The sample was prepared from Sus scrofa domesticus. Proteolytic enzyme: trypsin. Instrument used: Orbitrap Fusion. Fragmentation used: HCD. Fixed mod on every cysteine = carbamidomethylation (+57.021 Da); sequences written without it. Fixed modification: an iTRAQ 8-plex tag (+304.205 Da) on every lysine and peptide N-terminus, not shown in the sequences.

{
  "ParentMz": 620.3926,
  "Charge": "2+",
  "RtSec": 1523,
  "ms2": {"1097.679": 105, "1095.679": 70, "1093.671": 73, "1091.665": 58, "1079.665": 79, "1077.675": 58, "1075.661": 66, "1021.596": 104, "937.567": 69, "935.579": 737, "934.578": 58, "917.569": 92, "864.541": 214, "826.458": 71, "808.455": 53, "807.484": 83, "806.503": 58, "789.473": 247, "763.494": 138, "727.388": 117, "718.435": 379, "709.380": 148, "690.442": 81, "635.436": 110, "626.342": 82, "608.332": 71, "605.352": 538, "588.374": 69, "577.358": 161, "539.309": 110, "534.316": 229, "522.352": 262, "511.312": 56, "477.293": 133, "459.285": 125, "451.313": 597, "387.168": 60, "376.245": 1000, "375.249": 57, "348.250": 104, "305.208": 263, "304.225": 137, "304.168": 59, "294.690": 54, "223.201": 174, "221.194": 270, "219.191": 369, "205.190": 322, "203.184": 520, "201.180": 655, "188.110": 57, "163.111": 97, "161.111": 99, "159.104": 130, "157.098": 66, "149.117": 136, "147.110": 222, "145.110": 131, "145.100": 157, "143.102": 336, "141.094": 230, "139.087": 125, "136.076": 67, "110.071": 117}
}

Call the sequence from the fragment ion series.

Given a precursor m/z of 620.3926 and a charge of 2+, the neutral mass equals 1238.771 Da.

Series: y; read from: C-terminus; start: water plus a proton (19.018):
y1 451.313: +432.295 = K(+304.21)
y2 522.352: +71.039 = A
y3 635.436: +113.084 = L/I
y? 763.494: +128.058 = possibly Q, or A + G
y? 864.541: +101.047 = T
From the last y ion to the whole peptide (MH+): 375.24 = A with the terminal +304.21

b ions, from the N-terminus, starting at a proton (1.007):
b1 376.245: +375.238 = A with the terminal +304.21
b2 477.293: +101.048 = T
b3 534.316: +57.023 = G
b4 605.352: +71.036 = A
b5 718.435: +113.083 = L/I
b6 789.473: +71.038 = A
Mass difference, last b ion to MH+ minus H2O: 432.29 = K(+304.21)

Sequence matched: ATGALAK (theoretical mass 1238.781 Da). The ladders do not distinguish L from I.

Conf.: 0.99
Annotated peaks:
* 348.250 = a1
* 376.245 = b1
* 451.313 = y1
* 459.285 = b2-H2O
* 477.293 = b2
* 522.352 = y2
* 534.316 = b3
* 577.358 = a4
* 605.352 = b4
* 635.436 = y3
* 690.442 = a5
* 718.435 = b5
* 763.494 = y5
* 789.473 = b6
* 864.541 = y6